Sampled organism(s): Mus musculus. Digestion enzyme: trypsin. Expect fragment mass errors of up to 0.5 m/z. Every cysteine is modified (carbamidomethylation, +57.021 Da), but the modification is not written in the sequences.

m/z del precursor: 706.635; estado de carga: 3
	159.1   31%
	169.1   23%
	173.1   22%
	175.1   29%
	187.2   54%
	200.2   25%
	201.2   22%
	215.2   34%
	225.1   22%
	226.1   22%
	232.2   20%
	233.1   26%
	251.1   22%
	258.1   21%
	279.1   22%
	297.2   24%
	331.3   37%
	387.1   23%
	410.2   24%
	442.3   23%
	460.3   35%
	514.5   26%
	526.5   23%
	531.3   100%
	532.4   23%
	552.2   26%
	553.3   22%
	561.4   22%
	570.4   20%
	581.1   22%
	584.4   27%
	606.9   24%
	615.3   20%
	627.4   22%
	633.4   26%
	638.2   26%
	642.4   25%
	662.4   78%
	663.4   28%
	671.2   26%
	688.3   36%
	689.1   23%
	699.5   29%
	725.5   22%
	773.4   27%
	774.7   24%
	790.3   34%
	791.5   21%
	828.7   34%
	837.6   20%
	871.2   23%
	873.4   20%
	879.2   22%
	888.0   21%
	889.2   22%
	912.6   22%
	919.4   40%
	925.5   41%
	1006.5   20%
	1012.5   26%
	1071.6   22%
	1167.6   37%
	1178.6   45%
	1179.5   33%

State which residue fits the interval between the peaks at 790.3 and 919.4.
The observed gap, 129.1, agrees with the residue mass of glutamate (E), 129.0.

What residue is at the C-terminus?
The residue is arginine (R).

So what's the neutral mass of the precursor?
Neutral mass = 3 × (m/z − 1.00728) = 2116.883 Da.

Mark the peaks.
  175.1 y1 +R
  232.2 y2 +G
  331.3 y3 +V
  460.3 y4 +E
  531.3 y5 +A
  662.4 y6 +M
  790.3 y7 +Q
  919.4 y8 +E
  725.5 y12 2+
  279.1 b2 +YD
  215.2 y2-NH3
  442.3 y4-H2O
  773.4 y7-NH3
  251.1 a2
  159.1 Imm-W
  532.4 y5 13C
  663.4 y6 13C
  791.5 y7 13C

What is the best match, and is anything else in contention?
YDNEM(ox)KSWEEQMAEVGR - 0.99

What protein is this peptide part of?
Transcription factor A, mitochondrial (Tfam, P40630), residues 210 to 226.

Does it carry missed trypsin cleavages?
Yes; the enzyme missed 1, after K6.